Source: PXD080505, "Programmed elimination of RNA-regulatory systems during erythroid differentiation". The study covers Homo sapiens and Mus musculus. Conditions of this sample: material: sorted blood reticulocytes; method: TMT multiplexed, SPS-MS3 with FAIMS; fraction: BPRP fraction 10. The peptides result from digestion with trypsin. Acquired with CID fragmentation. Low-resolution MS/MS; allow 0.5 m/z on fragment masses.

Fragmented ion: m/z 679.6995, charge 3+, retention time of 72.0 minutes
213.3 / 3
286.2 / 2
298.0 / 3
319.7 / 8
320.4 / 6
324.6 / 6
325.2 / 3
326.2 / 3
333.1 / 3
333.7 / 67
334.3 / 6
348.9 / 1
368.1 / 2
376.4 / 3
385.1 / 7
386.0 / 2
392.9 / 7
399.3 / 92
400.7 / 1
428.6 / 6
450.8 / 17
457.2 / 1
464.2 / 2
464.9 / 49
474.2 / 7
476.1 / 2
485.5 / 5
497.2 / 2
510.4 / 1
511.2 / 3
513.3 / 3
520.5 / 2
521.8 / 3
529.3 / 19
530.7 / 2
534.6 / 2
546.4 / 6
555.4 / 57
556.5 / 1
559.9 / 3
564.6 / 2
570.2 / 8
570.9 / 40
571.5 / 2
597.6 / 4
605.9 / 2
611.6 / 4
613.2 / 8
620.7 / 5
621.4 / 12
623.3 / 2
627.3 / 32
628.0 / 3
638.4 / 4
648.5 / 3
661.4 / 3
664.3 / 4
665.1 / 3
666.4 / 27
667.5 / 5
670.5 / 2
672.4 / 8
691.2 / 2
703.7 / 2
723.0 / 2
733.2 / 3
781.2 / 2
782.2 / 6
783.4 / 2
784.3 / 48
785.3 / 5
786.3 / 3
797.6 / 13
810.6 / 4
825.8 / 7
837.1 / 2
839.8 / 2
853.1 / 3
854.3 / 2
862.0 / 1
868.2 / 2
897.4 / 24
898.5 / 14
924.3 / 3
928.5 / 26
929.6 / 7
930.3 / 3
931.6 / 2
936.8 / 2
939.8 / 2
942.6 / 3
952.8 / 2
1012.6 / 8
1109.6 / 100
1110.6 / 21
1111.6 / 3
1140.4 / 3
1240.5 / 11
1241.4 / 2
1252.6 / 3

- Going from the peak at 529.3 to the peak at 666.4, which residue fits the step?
  Taking the difference yields 137.1, in agreement with histidine (H), residue mass 137.1.

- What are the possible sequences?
  (tmt)-VVTHMMPDLPNVGLER
How sure: confident, 99%
Could also be: none

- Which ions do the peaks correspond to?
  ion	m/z
b4^2	333.7
b5^2	399.3
b6^2	464.9
y4	474.2
b7^2	513.3
b3	529.3
y10^2	555.4
b8^2	570.9
b9^2	627.3
a4	638.4
b4-H2O	648.5
b4	666.4
b4 iso1	667.5
y7	784.3
y7 iso1	785.3
y8	897.4
y8 iso1	898.5
b6	928.5
b6 iso1	929.6
y9	1012.6
y10	1109.6
y10 iso1	1110.6
y11	1240.5
y11 iso1	1241.4

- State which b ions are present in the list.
  b3, b4, b5, b6, b7, b8 and b9.

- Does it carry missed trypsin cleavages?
  No.